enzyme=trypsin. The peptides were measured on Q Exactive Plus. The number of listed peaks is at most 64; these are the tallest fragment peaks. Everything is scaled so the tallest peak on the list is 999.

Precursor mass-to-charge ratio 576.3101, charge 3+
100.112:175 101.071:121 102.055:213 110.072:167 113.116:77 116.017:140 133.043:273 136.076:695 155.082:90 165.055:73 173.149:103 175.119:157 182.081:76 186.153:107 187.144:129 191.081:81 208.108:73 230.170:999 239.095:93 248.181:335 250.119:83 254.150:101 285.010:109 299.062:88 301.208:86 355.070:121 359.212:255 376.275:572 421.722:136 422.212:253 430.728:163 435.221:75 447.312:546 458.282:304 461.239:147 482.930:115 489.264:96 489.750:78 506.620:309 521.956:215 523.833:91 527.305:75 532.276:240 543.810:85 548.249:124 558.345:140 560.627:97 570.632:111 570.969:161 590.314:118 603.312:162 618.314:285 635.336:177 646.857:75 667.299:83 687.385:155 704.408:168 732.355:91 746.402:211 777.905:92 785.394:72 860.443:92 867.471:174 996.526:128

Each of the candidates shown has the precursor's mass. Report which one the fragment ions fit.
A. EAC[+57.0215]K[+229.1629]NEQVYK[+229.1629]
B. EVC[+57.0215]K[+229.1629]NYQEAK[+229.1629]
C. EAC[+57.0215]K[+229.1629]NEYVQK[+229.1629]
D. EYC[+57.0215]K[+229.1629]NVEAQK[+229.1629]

B fits best.

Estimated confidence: 98%
Assignments:
mz,ion
230.170,whole tag
136.076,Imm-Y
376.275,y1
447.312,y2
133.043,Imm-C(cam)
422.212,b5-NH3 2+
102.055,a1
746.402,b4
867.471,y5
704.408,y4
430.728,b5 2+
570.969,prec-NH3 3+ 13C
687.385,y4-NH3
558.345,y3-H2O
421.722,b5-H2O 2+
101.071,Imm-Q
570.632,prec-NH3 3+
860.443,b5